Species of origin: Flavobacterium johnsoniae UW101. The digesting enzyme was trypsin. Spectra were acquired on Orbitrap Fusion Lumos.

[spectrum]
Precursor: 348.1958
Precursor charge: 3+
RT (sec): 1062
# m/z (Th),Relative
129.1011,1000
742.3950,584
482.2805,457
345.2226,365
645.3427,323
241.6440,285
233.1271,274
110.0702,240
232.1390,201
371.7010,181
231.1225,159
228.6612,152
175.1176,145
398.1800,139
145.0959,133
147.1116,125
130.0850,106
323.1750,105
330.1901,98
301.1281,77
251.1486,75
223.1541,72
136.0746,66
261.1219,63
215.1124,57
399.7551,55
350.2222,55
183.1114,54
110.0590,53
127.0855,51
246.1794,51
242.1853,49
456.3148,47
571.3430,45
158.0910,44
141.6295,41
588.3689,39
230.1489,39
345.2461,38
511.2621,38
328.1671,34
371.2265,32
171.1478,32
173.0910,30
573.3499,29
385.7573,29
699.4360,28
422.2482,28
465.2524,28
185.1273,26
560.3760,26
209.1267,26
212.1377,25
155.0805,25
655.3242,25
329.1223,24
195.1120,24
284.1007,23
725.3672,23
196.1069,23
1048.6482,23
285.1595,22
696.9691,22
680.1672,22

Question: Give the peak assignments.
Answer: immonium H at 110.0702 | immonium Y at 136.0746 | a2 at 145.0959 | b2-H2O at 155.0805 | y1-NH3 at 158.0910 | b2 at 173.0910 | y1 at 175.1176 | TK-H2O internal at 212.1377 | y2-NH3 at 215.1124 | HI-CO internal at 223.1541 | TK internal at 230.1489 | y2 at 232.1390 | PY-CO internal at 233.1271 | y4^2 at 241.6440 | HI internal at 251.1486 | PY internal at 261.1219 | YH internal at 301.1281 | y5^2 at 323.1750 | y3 at 345.2226 | y6^2 at 371.7010 | PYH internal at 398.1800 | y4-NH3 at 465.2524 | y4 at 482.2805 | PYHI internal at 511.2621 | y5 at 645.3427 | y6-NH3 at 725.3672 | y6 at 742.3950

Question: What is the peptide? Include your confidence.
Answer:
- ATKPYHIGR (0.99)

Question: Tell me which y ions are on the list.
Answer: y1, y2, y3, y4, y5 and y6.